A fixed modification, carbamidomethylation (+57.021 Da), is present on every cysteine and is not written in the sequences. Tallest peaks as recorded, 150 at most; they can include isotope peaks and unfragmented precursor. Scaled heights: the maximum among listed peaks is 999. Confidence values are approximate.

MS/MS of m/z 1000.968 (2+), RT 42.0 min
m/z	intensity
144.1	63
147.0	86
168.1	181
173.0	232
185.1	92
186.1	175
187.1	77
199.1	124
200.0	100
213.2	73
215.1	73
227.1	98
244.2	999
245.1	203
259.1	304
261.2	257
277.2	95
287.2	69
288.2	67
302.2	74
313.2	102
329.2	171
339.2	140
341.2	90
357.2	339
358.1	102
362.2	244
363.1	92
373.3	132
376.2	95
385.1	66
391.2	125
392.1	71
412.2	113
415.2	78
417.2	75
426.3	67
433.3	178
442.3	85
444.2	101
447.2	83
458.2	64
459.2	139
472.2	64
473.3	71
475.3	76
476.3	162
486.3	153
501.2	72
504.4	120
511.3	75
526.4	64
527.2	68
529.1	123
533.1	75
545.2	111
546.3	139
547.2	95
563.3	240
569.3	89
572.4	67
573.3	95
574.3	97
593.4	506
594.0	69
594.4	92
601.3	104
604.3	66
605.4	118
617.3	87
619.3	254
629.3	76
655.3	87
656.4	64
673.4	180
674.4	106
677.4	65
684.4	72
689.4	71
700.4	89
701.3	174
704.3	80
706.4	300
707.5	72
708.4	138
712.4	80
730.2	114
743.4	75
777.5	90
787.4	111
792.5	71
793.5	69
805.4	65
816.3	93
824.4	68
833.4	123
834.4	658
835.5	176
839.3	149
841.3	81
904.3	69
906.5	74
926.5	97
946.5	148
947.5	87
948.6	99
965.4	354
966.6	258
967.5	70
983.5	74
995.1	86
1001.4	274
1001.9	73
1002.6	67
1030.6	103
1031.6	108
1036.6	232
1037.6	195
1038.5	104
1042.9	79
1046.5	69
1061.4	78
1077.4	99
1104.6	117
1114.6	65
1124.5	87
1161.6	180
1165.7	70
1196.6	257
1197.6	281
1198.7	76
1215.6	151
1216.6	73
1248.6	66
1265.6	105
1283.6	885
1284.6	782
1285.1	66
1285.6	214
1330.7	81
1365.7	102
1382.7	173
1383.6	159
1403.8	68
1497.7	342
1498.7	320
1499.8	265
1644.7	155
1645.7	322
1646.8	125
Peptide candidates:
#1 TAALFDVSCAMGAICATNK, probability 0.99
PTMs: only the fixed ones
Chemical formula: C83H137N23O28S3
Calculated monoisotopic mass: 1999.9166 Da
Intensity explained: 46%
Bond coverage: 15 of 18
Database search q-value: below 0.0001
Peaks accounted for:
- 173.0: b2
- 244.2: b3
- 261.2: y2
- 329.2: a4
- 339.2: b4-18
- 357.2: b4
- 358.1: b4 isotope
- 362.2: y3
- 415.2: y4-18
- 433.3: y4
- 476.3: a5
- 486.3: b5-18
- 504.4: b5
- 593.4: y5
- 601.3: b6-18
- 619.3: b6
- 689.4: y6-17
- 700.4: b7-18
- 706.4: y6
- 707.5: y6 isotope
- 777.5: y7 or a8
- 787.4: b8-18
- 805.4: b8
- 834.4: y8
- 835.5: y8 isotope
- 965.4: y9
- 966.6: y9 isotope
- 1036.6: y10
- 1037.6: y10 isotope
- 1196.6: y11
- 1283.6: y12
- 1284.6: y12 isotope
- 1365.7: y13-17
- 1382.7: y13
- 1383.6: y13 isotope
- 1497.7: y14
- 1498.7: y14 isotope
- 1644.7: y15

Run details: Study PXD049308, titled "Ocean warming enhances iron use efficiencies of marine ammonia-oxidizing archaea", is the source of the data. The sample is from Nitrosopumilus maritimus SCM1. The study asks how growth temperature and iron availability interact to shape iron requirements and iron use efficiency in the marine ammonia-oxidizing archaeon Nitrosopumilus maritimus SCM1. Cultures were grown at 23, 27 and 32 °C under low-iron (250 nM) and high-iron (1.25 µM) conditions, and whole-cell proteomes were compared. Sample details: strain: SCM1; material: whole cells; medium: trace metal clean medium with 1 mM ammonia. The protease here was trypsin. The peptides were measured on Orbitrap Fusion. Low-resolution MS/MS; allow 0.5 m/z on fragment masses.